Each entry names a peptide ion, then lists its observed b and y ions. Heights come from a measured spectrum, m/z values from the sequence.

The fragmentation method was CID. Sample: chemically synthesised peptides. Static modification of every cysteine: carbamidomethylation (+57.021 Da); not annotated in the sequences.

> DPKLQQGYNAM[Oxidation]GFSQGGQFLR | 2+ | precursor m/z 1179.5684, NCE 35
[892.464,1] "y8"
[1073.529,2] "y19²⁺"
[1096.553,1] "y10"
[1122.055,100] "y20²⁺"

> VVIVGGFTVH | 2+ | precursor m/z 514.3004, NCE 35
[199.144,36] "b2"
[255.145,1] "y2"
[312.228,43] "b3"
[356.193,7] "y3"
[411.297,38] "b4"
[415.232,54] "y8²⁺"
[464.766,4] "y9²⁺"
[468.318,21] "b5"
[503.261,6] "y4"
[525.340,3] "b6"
[560.283,30] "y5"
[617.304,100] "y6"
[672.408,5] "b7"
[716.373,63] "y7"
[773.456,7] "b8"
[829.457,91] "y8"
[928.525,1] "y9"

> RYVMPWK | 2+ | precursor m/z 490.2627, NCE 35
[147.113,10] "y1"
[275.644,1] "b4²⁺"
[324.170,2] "b5²⁺"
[333.192,9] "y2"
[412.212,6] "y6²⁺"
[417.210,5] "b6²⁺"
[419.240,11] "b3"
[430.245,37] "y3"
[550.281,100] "b4"
[561.285,7] "y4"
[647.333,11] "b5"
[660.354,2] "y5"
[823.417,5] "y6"
[833.413,95] "b6"

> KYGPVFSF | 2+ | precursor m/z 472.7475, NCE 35
[166.086,74] "y1"
[253.118,73] "y2"
[292.166,22] "b2"
[346.692,4] "b6²⁺"
[349.187,12] "b3"
[390.208,27] "b7²⁺"
[400.187,59] "y3"
[446.240,3] "b4"
[499.255,2] "y4"
[545.308,73] "b5"
[596.308,9] "y5"
[653.329,28] "y6"
[692.377,88] "b6"
[779.409,100] "b7"

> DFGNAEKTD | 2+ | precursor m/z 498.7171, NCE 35
[235.092,78] "y2"
[246.619,2] "y4²⁺"
[263.103,34] "b2"
[282.137,3] "y5²⁺"
[320.124,14] "b3"
[339.159,5] "y6²⁺"
[363.187,22] "y3"
[367.669,8] "y7²⁺"
[381.674,8] "b7²⁺"
[432.198,57] "b8²⁺"
[434.167,37] "b4"
[441.204,59] "y8²⁺"
[492.230,34] "y4"
[505.204,11] "b5"
[563.267,47] "y5"
[634.247,23] "b6"
[677.310,24] "y6"
[734.332,100] "y7"
[762.342,26] "b7"
[863.389,33] "b8"
[881.400,9] "y8"

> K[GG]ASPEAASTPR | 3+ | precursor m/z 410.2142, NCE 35
[175.119,1] "y1"
[230.629,3] "y4²⁺"
[249.637,1] "b4²⁺"
[266.148,10] "y5²⁺"
[272.172,6] "y2"
[301.666,14] "y6²⁺"
[314.182,29] "b2"
[349.677,63] "b6²⁺"
[366.188,6] "y7²⁺"
[373.219,26] "y3"
[385.196,100] "b7²⁺"
[401.214,28] "b3"
[428.712,27] "b8²⁺"
[458.230,2] "y9²⁺"
[460.251,80] "y4"
[479.235,7] "b9²⁺"
[493.749,3] "y10²⁺"
[498.267,5] "b4"
[527.762,7] "b10²⁺"
[531.289,17] "y5"
[602.326,5] "y6"
[627.310,22] "b5"
[698.347,23] "b6"
[769.384,2] "b7"

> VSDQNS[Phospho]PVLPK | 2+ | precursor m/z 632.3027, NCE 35
[187.108,2] "b2"
[244.166,100] "y2"
[302.135,4] "b3"
[357.250,31] "y3"
[430.193,20] "b4"
[456.318,2] "y4"
[481.739,7] "y8²⁺"
[539.252,32] "y9²⁺"
[544.236,9] "b5"
[553.371,40] "y5"
[582.768,29] "y10²⁺"
[711.234,1] "b6"
[720.369,15] "y6"
[808.287,1] "b7"
[834.412,45] "y7"
[907.356,12] "b8"
[1020.440,60] "b9"
[1077.498,8] "y9"
[1117.493,2] "b10"
[1164.530,2] "y10"

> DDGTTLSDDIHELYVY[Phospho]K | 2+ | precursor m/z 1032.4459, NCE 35
[390.142,43] "y2"
[489.211,32] "y3"
[490.178,5] "b5"
[572.776,3] "y8²⁺"
[585.749,4] "b11²⁺"
[603.262,11] "b6"
[652.274,68] "y4"
[687.802,3] "y10²⁺"
[690.294,5] "b7"
[731.319,11] "y11²⁺"
[765.358,40] "y5"
[787.861,21] "y12²⁺"
[788.344,9] "b14²⁺"
[805.321,7] "b8"
[837.878,6] "b15²⁺"
[838.384,40] "y13²⁺"
[888.908,10] "y14²⁺"
[894.401,39] "y6"
[917.419,100] "y15²⁺"
[920.348,15] "b9"
[959.393,15] "b16²⁺"
[974.932,77] "y16²⁺"
[1144.544,38] "y8"
[1170.491,19] "b11"
[1259.571,39] "y9"
[1299.534,28] "b12"
[1374.598,34] "y10"
[1412.618,54] "b13"
[1461.630,97] "y11"
[1574.714,17] "y12"
[1575.681,42] "b14"
[1674.749,27] "b15"
[1675.761,15] "y13"
[1917.779,6] "b16"

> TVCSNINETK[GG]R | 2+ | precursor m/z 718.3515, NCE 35
[361.154,4] "b3"
[417.257,5] "y2"
[448.186,1] "b4"
[518.305,15] "y3"
[538.278,3] "y8²⁺"
[562.229,2] "b5"
[618.294,100] "y9²⁺"
[647.347,11] "y4"
[667.828,3] "y10²⁺"
[675.313,8] "b6"
[761.390,37] "y5"
[789.356,2] "b7"
[874.474,12] "y6"
[918.399,4] "b8"
[988.517,11] "y7"
[1075.549,17] "y8"
[1235.580,11] "y9"
[1261.584,3] "b10"